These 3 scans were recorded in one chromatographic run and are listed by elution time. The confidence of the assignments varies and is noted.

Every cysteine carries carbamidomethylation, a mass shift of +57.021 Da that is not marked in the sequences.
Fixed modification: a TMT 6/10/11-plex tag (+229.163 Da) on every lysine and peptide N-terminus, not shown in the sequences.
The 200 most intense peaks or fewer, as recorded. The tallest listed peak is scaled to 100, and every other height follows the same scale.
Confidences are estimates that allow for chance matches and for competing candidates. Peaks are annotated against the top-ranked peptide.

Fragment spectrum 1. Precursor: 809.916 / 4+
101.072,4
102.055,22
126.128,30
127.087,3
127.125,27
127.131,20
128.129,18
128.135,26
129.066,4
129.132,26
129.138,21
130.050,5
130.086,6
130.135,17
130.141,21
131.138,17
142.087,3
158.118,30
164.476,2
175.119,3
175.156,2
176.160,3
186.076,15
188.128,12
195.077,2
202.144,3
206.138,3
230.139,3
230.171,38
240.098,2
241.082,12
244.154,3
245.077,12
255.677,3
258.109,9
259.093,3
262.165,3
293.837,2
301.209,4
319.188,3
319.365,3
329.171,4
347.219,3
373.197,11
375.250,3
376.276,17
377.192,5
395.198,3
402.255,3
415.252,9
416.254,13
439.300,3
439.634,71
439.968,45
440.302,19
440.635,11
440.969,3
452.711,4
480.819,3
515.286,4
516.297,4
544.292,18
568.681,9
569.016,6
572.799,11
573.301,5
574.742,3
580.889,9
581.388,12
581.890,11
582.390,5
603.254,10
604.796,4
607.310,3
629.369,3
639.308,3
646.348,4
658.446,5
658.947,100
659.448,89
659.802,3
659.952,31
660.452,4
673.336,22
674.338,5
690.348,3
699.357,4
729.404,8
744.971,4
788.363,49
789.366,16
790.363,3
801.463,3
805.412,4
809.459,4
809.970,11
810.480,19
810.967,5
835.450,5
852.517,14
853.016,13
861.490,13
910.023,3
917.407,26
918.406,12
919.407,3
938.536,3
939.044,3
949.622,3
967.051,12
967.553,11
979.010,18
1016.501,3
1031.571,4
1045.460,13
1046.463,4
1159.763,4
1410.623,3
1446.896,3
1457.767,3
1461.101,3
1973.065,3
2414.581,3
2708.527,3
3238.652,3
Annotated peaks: 376.276 [y(1)]; 658.947 [y(5) 2+]; 439.634 [y(5) 3+]; 744.971 [y(7) 2+]; 852.517 [y(10) 2+]; 568.681 [y(10) 3+]; 910.023 [y(11) 2+]; 938.536 [y(12) 2+]; 967.051 [y(13) 2+]; 1031.571 [y(14) 2+]; 301.209 [b(1)]; 415.252 [b(2)]; 544.292 [b(3)]; 673.336 [b(4)]; 788.363 [b(5)]; 917.407 [b(6)]; 1045.460 [b(7)]; 244.154 [y(2)-H2O 2+]; 516.297 [a(3)]; 805.412 [prec-NH3 4+]; 129.066 [internal GA]; 240.098 [internal EQ-H2O]; 241.082 [internal EE-H2O]; 245.077 [internal ED]; 258.109 [internal EQ]; 259.093 [internal EE]; 101.072 [Imm-Q]; 102.055 [Imm-E]; 230.171 [cleaved tag]; 126.128 [tag reporter]; 127.125 [tag reporter]; 127.131 [tag reporter]; 128.129 [tag reporter]; 128.135 [tag reporter]; 129.132 [tag reporter]; 129.138 [tag reporter]; 130.135 [tag reporter]; 130.141 [tag reporter]; 131.138 [tag reporter]; 439.968 [y(5) 3+ isotope]; 440.302 [y(5) 3+ 2nd isotope]; 440.635 [y(5) 3+ 3rd isotope]; 569.016 [y(10) 3+ isotope]; 659.448 [y(5) 2+ isotope]; 659.952 [y(5) 2+ 2nd isotope]; 660.452 [y(5) 2+ 3rd isotope]; 674.338 [b(4) isotope]; 789.366 [b(5) isotope]; 790.363 [b(5) 2nd isotope]; 853.016 [y(10) 2+ isotope]; 918.406 [b(6) isotope]; 919.407 [b(6) 2nd isotope]; 939.044 [y(12) 2+ isotope]; 967.553 [y(13) 2+ isotope]; 1046.463 [b(7) isotope]
Best candidate: ANEEDEQEEGGDGASGDPKKEK at M+1
Est. probability: 99%
Other candidates: none in contention
Backbone bonds with an ion: 15 of 21 | From protein: 28 kDa heat- and acid-stable phosphoprotein (Pdap1, Q3UHX2) | Organism: Mus musculus | Measured neutral mass: 3235.635 Da (M+1 peak) | Order not shown by the fragments: G13-S15, G16-D17, P18-E21

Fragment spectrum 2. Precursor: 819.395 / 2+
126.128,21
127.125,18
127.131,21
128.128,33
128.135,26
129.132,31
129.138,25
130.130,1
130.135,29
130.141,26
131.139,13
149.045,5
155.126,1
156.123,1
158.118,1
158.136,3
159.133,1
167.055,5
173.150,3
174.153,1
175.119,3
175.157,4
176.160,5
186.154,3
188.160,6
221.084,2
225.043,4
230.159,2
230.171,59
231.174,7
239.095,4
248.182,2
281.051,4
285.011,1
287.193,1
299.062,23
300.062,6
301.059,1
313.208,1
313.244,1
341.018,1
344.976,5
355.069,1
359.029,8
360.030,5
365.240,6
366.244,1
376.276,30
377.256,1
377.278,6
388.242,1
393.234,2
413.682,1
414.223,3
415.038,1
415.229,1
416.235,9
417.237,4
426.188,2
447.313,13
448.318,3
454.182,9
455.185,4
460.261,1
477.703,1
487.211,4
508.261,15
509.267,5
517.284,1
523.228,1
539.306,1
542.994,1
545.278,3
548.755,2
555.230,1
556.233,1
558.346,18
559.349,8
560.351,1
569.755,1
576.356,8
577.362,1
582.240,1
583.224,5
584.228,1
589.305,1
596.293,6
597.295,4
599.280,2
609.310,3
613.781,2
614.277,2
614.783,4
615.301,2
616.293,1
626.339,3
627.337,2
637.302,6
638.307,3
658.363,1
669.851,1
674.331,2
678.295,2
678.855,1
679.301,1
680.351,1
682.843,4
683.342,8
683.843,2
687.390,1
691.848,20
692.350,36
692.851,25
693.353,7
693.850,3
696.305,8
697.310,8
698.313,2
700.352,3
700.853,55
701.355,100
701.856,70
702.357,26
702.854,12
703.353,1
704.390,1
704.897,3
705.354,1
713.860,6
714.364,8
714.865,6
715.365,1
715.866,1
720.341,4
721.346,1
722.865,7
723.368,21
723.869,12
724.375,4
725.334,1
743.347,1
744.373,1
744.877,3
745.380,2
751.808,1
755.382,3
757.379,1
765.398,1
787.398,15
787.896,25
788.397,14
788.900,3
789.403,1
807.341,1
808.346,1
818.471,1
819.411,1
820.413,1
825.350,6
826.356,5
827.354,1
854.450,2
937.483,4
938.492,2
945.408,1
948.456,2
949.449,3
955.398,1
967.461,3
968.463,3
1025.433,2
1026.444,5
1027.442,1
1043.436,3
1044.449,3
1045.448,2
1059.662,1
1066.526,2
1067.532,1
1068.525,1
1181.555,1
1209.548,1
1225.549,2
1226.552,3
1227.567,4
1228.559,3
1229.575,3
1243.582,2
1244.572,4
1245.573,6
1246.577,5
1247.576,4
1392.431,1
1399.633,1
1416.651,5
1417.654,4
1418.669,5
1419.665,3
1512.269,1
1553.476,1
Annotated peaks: 376.276 [y(1)]; 539.306 [y(2)]; 626.339 [y(3)]; 755.382 [y(4)]; 854.450 [y(5)]; 393.234 [b(1)]; 508.261 [b(2)]; 637.302 [b(3)]; 937.483 [y(6)-CH4SO]; 1066.526 [y(7)-CH4SO]; 1181.555 [y(8)-CH4SO]; 614.277 [y(8)-H2O 2+]; 720.341 [b(4)-CH4SO]; 819.411 [b(5)-CH4SO]; 948.456 [b(6)-CH4SO]; 365.240 [a(1)]; 609.310 [a(3)]; 787.398 [prec-CH4SO 2+]; 230.171 [cleaved tag]; 126.128 [tag reporter]; 127.125 [tag reporter]; 127.131 [tag reporter]; 128.128 [tag reporter]; 128.135 [tag reporter]; 129.132 [tag reporter]; 129.138 [tag reporter]; 130.130 [tag reporter]; 130.135 [tag reporter]; 130.141 [tag reporter]; 131.139 [tag reporter]; 231.174 [cleaved tag isotope]; 366.244 [a(1) isotope]; 377.278 [y(1) isotope]; 509.267 [b(2) isotope]; 627.337 [y(3) isotope]; 638.307 [b(3) isotope]; 721.346 [b(4)-CH4SO isotope]; 787.896 [prec-CH4SO 2+ isotope]; 788.397 [prec-CH4SO 2+ 2nd isotope]; 788.900 [prec-CH4SO 2+ 3rd isotope]; 820.413 [b(5)-CH4SO isotope]; 938.492 [y(6)-CH4SO isotope]; 1067.532 [y(7)-CH4SO isotope]
Best candidate: YDEM[Oxidation]VESM[Dioxidation]K
Est. probability: 40%
Other candidates: none in contention
Measured neutral mass: 1636.775 Da

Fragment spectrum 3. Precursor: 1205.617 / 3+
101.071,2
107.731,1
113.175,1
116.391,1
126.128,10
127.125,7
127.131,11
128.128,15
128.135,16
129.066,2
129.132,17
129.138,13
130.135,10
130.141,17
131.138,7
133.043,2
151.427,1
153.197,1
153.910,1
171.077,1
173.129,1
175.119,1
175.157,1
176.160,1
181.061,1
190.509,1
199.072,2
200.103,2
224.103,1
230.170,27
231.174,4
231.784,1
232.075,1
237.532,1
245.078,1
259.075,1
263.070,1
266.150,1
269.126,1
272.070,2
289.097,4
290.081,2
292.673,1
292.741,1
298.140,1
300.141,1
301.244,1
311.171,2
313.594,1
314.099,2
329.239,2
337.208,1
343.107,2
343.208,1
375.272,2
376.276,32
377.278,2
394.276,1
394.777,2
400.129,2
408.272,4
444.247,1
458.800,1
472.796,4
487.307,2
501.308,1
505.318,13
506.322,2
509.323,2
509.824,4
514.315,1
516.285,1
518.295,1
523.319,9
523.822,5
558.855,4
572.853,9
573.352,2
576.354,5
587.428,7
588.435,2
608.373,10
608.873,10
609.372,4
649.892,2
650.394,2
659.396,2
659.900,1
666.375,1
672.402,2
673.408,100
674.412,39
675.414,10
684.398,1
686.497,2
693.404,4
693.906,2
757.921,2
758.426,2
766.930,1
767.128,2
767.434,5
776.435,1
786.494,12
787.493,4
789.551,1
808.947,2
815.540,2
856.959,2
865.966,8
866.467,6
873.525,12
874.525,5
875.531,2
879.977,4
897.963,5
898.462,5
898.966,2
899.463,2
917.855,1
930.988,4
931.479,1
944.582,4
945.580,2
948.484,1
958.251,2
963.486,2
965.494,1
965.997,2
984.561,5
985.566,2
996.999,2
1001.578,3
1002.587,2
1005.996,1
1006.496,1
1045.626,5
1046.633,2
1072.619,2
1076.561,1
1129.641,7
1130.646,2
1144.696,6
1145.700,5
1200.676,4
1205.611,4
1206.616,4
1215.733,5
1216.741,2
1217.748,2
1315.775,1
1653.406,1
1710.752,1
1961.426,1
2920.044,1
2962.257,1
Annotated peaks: 376.276 [y(1)]; 505.318 [y(2)]; 576.354 [y(3)]; 673.408 [y(4)]; 337.208 [y(4) 2+]; 786.494 [y(5)]; 873.525 [y(6)]; 1001.578 [y(7)]; 1072.619 [y(8)]; 1129.641 [y(9)]; 1200.676 [y(10)]; 587.428 [b(1)]; 686.497 [b(2)]; 815.540 [b(3)]; 408.272 [b(3) 2+]; 944.582 [b(4)]; 472.796 [b(4) 2+]; 1045.626 [b(5)]; 523.319 [b(5) 2+]; 1144.696 [b(6)]; 572.853 [b(6) 2+]; 1215.733 [b(7)]; 608.373 [b(7) 2+]; 766.930 [b(10) 2+]; 897.963 [b(12) 2+]; 1005.996 [b(14) 2+]; 487.307 [y(2)-H2O]; 984.561 [y(7)-NH3]; 514.315 [b(5)-H2O 2+]; 649.892 [b(8)-H2O 2+]; 693.404 [b(9)-H2O 2+]; 757.921 [b(10)-H2O 2+]; 996.999 [b(14)-H2O 2+]; 129.066 [internal AG]; 200.103 [internal AQ]; 232.075 [internal CA]; 245.078 [internal DE]; 263.070 [internal M[Oxidation]D]; 272.070 [internal EC-H2O]; 289.097 [internal CAG]; 290.081 [internal EC]; 298.140 [internal PAE]; 101.071 [Imm-Q]; 133.043 [Imm-C(cam)]; 230.170 [cleaved tag]; 126.128 [tag reporter]; 127.125 [tag reporter]; 127.131 [tag reporter]; 128.128 [tag reporter]; 128.135 [tag reporter]; 129.132 [tag reporter]; 129.138 [tag reporter]; 130.135 [tag reporter]; 130.141 [tag reporter]; 131.138 [tag reporter]; 231.174 [cleaved tag isotope]; 377.278 [y(1) isotope]; 506.322 [y(2) isotope]; 523.822 [b(5) 2+ isotope]; 573.352 [b(6) 2+ isotope]; 588.435 [b(1) isotope]; 608.873 [b(7) 2+ isotope]; 609.372 [b(7) 2+ 2nd isotope]; 650.394 [b(8)-H2O 2+ isotope]; 674.412 [y(4) isotope]; 675.414 [y(4) 2nd isotope]; 693.906 [b(9)-H2O 2+ isotope]; 758.426 [b(10)-H2O 2+ isotope]; 767.434 [b(10) 2+ isotope]; 787.493 [y(5) isotope]; 874.525 [y(6) isotope]; 875.531 [y(6) 2nd isotope]; 898.462 [b(12) 2+ isotope]; 898.966 [b(12) 2+ 2nd isotope]; 899.463 [b(12) 2+ 3rd isotope]; 945.580 [b(4) isotope]; 985.566 [y(7)-NH3 isotope]; 1002.587 [y(7) isotope]; 1006.496 [b(14) 2+ isotope]; 1046.633 [b(5) isotope]; 1130.646 [y(9) isotope]; 1145.700 [b(6) isotope]; 1216.741 [b(7) isotope]; 1217.748 [b(7) 2nd isotope]
Best candidate: KVEETVATSEM[Oxidation]DESLECAGAQSLPAEK at M+2
Est. probability: 99%
Other candidates: none in contention
Backbone bonds with an ion: 20 of 26 | From protein: A-kinase anchor protein 12 (Akap12, Q9WTQ5) | Organism: Mus musculus | Measured neutral mass: 3613.829 Da (M+2 peak) | Order not shown by the fragments: T8-E10, M11-D12, E13-S14, L15-C17

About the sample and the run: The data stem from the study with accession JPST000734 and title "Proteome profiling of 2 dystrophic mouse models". Sample organism: Mus musculus. The sample: strain: C57BL/6 background; material: tibialis anterior muscle; health: mixed: healthy and Duchenne muscular dystrophy models; multiplexed genotypes: wild type, mdx, mdx52 (3 mice each); fraction: IEF fraction 24. Cleavage enzyme: trypsin. The peptide ions were fragmented by HCD; the mass spectrometer was Q Exactive.